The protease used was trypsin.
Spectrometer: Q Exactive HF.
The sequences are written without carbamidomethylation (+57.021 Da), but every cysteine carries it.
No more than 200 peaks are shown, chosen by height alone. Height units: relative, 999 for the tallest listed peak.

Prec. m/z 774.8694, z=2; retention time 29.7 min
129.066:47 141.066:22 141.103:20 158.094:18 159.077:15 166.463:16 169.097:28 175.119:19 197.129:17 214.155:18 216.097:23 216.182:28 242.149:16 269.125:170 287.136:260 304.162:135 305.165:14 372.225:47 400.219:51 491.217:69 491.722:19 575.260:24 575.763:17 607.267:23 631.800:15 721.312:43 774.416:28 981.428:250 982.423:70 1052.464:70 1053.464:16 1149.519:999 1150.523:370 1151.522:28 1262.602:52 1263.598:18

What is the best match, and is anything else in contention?
ASQLPAPYNTSDER - confident, 99%

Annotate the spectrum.
1149.519: y10 | 1150.523: y10 13C | 287.136: b3 | 981.428: y8 | 269.125: b3-H2O | 304.162: y2 | 982.423: y8 13C | 1052.464: y9 | 491.217: y8(2+) | 1262.602: y11 | 400.219: b4 | 372.225: a4 | 721.312: y6 | 1151.522: y10 13C2 | 169.097: internal PA | 575.260: y10(2+) | 607.267: y5 | 216.097: internal SQ | 141.066: b2-H2O | 141.103: internal PA-CO | 491.722: y8(2+) 13C | 175.119: y1 | 214.155: internal QL-CO | 158.094: y1-NH3 | 1263.598: y11 13C | 575.763: y10(2+) 13C | 242.149: internal QL | 1053.464: y9 13C | 159.077: b2 | 631.800: y11(2+) | 305.165: y2 13C

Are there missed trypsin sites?
It has none.